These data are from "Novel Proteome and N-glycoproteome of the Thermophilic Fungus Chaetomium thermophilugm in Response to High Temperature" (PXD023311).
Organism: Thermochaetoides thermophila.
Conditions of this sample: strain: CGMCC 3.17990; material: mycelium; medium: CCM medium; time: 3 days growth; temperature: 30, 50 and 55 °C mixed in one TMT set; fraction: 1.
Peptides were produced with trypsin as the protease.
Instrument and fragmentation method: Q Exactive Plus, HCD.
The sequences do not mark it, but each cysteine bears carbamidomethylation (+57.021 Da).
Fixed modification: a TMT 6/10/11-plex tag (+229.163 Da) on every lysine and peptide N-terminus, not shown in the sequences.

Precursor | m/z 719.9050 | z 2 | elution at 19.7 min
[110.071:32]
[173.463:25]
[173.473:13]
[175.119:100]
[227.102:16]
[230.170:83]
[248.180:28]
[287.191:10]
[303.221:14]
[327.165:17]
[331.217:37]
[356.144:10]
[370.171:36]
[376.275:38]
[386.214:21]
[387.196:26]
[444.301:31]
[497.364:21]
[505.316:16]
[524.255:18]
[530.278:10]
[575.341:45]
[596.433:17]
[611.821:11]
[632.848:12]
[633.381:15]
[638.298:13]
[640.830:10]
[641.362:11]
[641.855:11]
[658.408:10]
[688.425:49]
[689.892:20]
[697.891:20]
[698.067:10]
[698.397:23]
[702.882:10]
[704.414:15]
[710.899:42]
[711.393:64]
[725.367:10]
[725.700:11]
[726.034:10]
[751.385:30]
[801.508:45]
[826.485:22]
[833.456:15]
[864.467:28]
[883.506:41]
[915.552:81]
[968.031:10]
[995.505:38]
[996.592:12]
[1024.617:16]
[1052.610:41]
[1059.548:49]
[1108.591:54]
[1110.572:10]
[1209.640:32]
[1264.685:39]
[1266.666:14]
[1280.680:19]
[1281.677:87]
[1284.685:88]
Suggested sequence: TLMLLNHPDR
Estimated probability: 99%
Alternative assignments: n/a
Modified residues: only the fixed ones; Molecular formula: C60[13C]4H108N17[15N]O17S; Calculated mass: 1437.7965 Da; Intensity explained: 54%; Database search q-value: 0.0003; Protein match: Mitochondrial import inner membrane translocase subunit TIM14 (CTHT_0025290, G0S5X7); Residues whose order the peaks leave open: P8-D9
Peak identities: 110.071 = imm(H), 175.119 = y1, 230.170 = intact tag, 303.221 = a1, 331.217 = b1, 370.171 = y3-NH3, 387.196 = y3, 444.301 = b2, 524.255 = y4, 575.341 = b3, 632.848 = b9++, 638.298 = y5, 688.425 = b4, 710.899 = prec-H2O++, 711.393 = prec-NH3++, 751.385 = y6, 801.508 = b5, 864.467 = y7, 915.552 = b6, 995.505 = y8, 1024.617 = a7, 1052.610 = b7, 1108.591 = y9, 1264.685 = b9